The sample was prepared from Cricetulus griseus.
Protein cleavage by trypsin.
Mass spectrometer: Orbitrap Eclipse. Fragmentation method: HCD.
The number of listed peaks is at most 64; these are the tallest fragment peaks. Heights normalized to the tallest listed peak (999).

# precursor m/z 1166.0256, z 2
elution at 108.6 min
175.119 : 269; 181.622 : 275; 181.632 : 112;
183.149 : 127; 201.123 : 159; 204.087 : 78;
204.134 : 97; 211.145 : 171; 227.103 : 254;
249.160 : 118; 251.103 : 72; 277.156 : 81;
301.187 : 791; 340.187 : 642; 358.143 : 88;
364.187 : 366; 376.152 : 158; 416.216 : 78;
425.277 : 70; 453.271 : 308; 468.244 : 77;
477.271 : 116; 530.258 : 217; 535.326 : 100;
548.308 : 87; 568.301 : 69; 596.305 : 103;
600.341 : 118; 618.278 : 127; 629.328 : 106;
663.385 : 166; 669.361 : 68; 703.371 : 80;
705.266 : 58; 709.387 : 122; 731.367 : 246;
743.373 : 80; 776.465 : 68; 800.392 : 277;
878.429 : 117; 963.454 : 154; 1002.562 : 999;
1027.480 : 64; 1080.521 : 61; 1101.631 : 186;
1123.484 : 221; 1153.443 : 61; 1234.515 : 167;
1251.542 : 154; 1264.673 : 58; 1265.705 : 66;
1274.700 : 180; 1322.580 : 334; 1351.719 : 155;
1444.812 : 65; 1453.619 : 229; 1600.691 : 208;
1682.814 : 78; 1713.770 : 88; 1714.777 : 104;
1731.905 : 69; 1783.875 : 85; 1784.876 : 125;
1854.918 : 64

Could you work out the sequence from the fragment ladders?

The neutral mass calculated from the precursor m/z 1166.0256 and charge 2+ is 2330.037 Da.

y series from the C-terminal end, starting value H2O + H+ (19.018):
y2 204.134: +185.116 = a gap, perhaps G + K
y3 301.187: +97.053 = P
y4 416.216: +115.029 = D
y5 530.258: +114.042 = N
y6 629.328: +99.070 = V
y7 743.373: +114.045 = N
y8 800.392: +57.019 = G
y9 963.454: +163.062 = Y
y10 1123.484: +160.030 = C(+57.02)
y11 1251.542: +128.058 = Q
y12 1322.580: +71.038 = A
y13 1453.619: +131.039 = M
y14 1600.691: +147.072 = F
y15 1713.770: +113.079 = L/I
Subtracting the last y ion from MH+: 617.27 = a gap of unknown composition

b series from the N-terminal end, starting value H+ (1.007):
b(n) 376.152: +375.145 = a gap of unknown composition
b(n) 618.278: +242.126 = a gap, perhaps E + L/I, or K + N
b(n) 731.367: +113.089 = L/I
b(n) 878.429: +147.062 = F

So far the sequence reads <gap 375.145><gap 242.126>LFMAQC[+57.0215]YGNVNDP<gap 185.116>, with masses in place of the unread parts. Any L could be I.

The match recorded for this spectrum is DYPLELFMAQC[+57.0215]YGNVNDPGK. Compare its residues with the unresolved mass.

DYP weighs 375.143, for the gap of 375.145.
LE weighs 242.127, for the gap of 242.126.
GK weighs 185.116, for the gap of 185.116.
The whole peptide comes to 2330.035 Da, against 2330.037 measured.

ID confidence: 99%
Matched peaks: y2+ at 204.134, a2+ at 251.103, y3+ at 301.187, internal PLE at 340.187, b3-H2O+ at 358.143, b3+ at 376.152, y4+ at 416.216, internal PLEL at 453.271, y5+ at 530.258, internal PLELF at 600.341, b5+ at 618.278, y6+ at 629.328, a6+ at 703.371, b6+ at 731.367, y7+ at 743.373, y8+ at 800.392, b7+ at 878.429, y9+ at 963.454, y10+ at 1123.484, y11-NH3+ at 1234.515, y11+ at 1251.542, y12+ at 1322.580, y13+ at 1453.619, y14+ at 1600.691, y15+ at 1713.770, y15+ iso1 at 1714.777
Probably mixed in: SIYIATDSESYVPEIQQLFK, 2+, precursor 1166.10. Ions: b2+ at 201.123, b3+ at 364.187, b4+ at 477.271, y4+ at 535.326, b5+ at 548.308, y5+ at 663.385, y6+ at 776.465, y8+ at 1002.562, y9+ at 1101.631, y15+ at 1783.875, y16+ at 1854.918